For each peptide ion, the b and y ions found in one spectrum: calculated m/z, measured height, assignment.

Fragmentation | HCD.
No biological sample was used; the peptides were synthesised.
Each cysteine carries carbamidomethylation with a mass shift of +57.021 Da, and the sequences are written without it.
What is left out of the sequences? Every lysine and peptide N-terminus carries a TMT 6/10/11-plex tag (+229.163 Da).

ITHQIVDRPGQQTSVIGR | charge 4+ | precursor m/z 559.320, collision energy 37
175.1190 46 y1
232.1404 5 y2
291.1841 15 b3++
343.2543 23 b1
345.2245 10 y3
355.2133 70 b4++
411.7554 8 b5++
444.2929 56 y4
531.3250 24 y5
581.3608 63 b3
599.8362 29 y11++
632.3726 20 y6
657.3497 33 y12++
706.8839 91 y13++
737.9200 6 b11++
763.4259 100 y14++
827.4552 30 y15++
895.9846 6 y16++
945.5112 8 y9
1042.5640 16 y10

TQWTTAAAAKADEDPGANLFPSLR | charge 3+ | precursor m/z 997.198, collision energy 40
175.1190 17 y1
288.2030 4 y2
331.2179 16 b1
459.2765 17 b2
472.2878 12 y4
619.3562 5 y5
645.3558 7 b3
732.4403 3 y6
744.9324 5 b10++
746.4034 9 b4
780.4509 2 b11++
837.9644 7 b12++
846.4832 3 y7
847.4511 8 b5
902.4857 2 b13++
918.4882 10 b6
959.9992 20 b14++
965.5152 4 y16++
974.5418 2 y9
989.5254 10 b7
1036.5524 2 y18++
1037.0363 3 b16++
1060.5625 8 b8
1071.5946 100 y10
1122.5947 2 y20++
1129.5763 4 b18++
1131.5996 4 b9
1186.6215 3 y11
1315.6641 4 y12
1430.6910 3 y13

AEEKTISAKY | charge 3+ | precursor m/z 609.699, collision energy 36
301.2073 9 b1
430.2499 12 b2
458.7788 9 b4++
509.3027 21 b5++
539.3391 12 y2
559.2925 9 b3
565.8447 16 b6++
609.3607 100 b7++
610.3762 74 y3
634.9026 14 y7++
644.8793 7 b8++
697.4082 37 y4
699.4238 14 y8++
763.9451 19 y9++
810.4922 16 y5
911.5400 16 y6
916.5504 5 b4
1017.5981 5 b5
1130.6821 5 b6
1217.7142 5 b7

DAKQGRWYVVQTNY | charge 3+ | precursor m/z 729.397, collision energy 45
182.0812 55 y1
296.1241 17 y2
345.1971 100 b1
387.2497 30 b3++
416.2343 21 b2
451.2790 23 b4++
479.7897 27 b5++
557.8403 56 b6++
650.8799 20 b7++
732.4116 63 b8++
781.9458 39 b9++
831.4800 13 b10++
895.5093 6 b11++

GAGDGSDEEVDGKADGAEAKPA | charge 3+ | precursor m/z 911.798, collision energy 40
187.1077 14 y2
287.1917 23 b1
358.2288 21 b2
415.2502 7 b3
530.2772 100 b4
544.3656 16 y3
587.2986 8 b5
615.4027 18 y4
674.3307 6 b6
708.4166 2 y10++
736.9273 36 y11++
744.4453 7 y5
789.3576 46 b7
838.4124 9 b13++
843.9750 3 y13++
872.5039 30 y7
873.9310 5 b14++
908.4963 2 y14++
918.4002 14 b8
931.4445 23 b15++
959.9551 2 b16++
973.0176 3 y15++
987.5308 4 y8
995.4737 4 b17++
1047.4429 19 b9
1058.5680 7 y9
1059.9950 10 b18++
1095.5135 5 b19++
1102.5577 4 y18++
1146.5112 9 b10
1160.0713 2 y19++
1261.5382 36 b11

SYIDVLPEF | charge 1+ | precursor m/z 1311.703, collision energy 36
317.2022 8 b1
392.1816 2 y3
480.2656 13 b2
593.3496 6 b3
708.3766 100 b4
807.4450 15 b5
920.5291 3 b6

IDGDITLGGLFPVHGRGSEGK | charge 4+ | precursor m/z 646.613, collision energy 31
343.2543 3 b1
352.8631 1 y8+++
376.2757 5 y1
418.2368 14 y10+++
433.2972 3 y2
458.2812 2 b2
460.2616 4 y7++
467.2596 14 y11+++
504.9543 1 y12+++
523.9615 4 y13+++
528.7910 9 y8++
542.9686 6 y14+++
562.3398 2 y3
578.3253 6 y9++
580.6633 6 y15+++
614.3459 3 y16+++
626.8516 100 y10++
630.3297 23 b4
649.3718 1 y4
700.3858 44 y11++
706.3933 2 y5
743.4137 24 b5
756.9279 9 y12++
785.4386 28 y13++
813.9493 88 y14++
844.4614 33 b6
870.4913 17 y15++
921.0152 5 y16++
939.5254 2 b16++
957.5454 5 b7
1014.5669 3 b8
1071.5884 24 b9
1184.6724 9 b10
1331.7408 3 b11

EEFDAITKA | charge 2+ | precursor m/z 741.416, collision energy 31
359.2128 27 b1
447.3128 14 y2
488.2554 26 b2
548.3605 34 y3
635.3238 13 b3
661.4446 13 y4
696.8924 39 b8++
732.4817 60 y5
750.3508 100 b4
821.3879 30 b5
847.5087 16 y6
934.4719 40 b6
994.5771 19 y7
1035.5197 11 b7
1123.6196 24 y8

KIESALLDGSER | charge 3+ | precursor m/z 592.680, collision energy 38
175.1190 57 y1
294.2177 16 b1++
304.1616 3 y2
350.7597 7 b2++
415.2810 28 b3++
448.2150 100 y4
458.7970 27 b4++
494.3156 62 b5++
550.8576 47 b6++
563.2420 33 y5
587.4281 5 b1
607.3997 17 b7++
664.9131 31 b8++
676.3260 13 y6
693.4238 6 b9++
736.9399 3 b10++
789.4101 6 y7
801.4612 9 b11++
829.5547 2 b3
860.4472 5 y8
916.5868 3 b4
947.4792 8 y9
987.6239 6 b5
1076.5219 3 y10
1100.7080 3 b6
1189.6060 4 y11

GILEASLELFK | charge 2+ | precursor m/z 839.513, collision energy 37
287.1917 53 b1
376.2757 90 y1
400.2757 100 b2
513.3598 66 b3
523.3442 72 y2
636.4282 62 y3
642.4024 99 b4
713.4395 53 b5
765.4708 40 y4
800.4716 70 b6
878.5549 20 y5
913.5556 33 b7
965.5869 53 y6
1036.6240 67 y7
1042.5981 94 b8
1155.6823 44 b9
1165.6666 32 y8
1278.7506 50 y9
1302.7506 14 b10
1391.8347 12 y10

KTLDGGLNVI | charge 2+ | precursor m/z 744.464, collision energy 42
132.1019 3 y1
231.1703 6 y2
458.2973 7 y4
487.3078 24 b5++
515.3188 9 y5
515.8185 100 b6++
572.3605 41 b7++
587.4281 13 b1
629.3820 69 b8++
678.9162 2 b9++
688.4758 6 b2
801.5599 3 b3
916.5868 18 b4
973.6083 4 b5
1030.6298 18 b6
1143.7137 3 b7
1257.7567 6 b8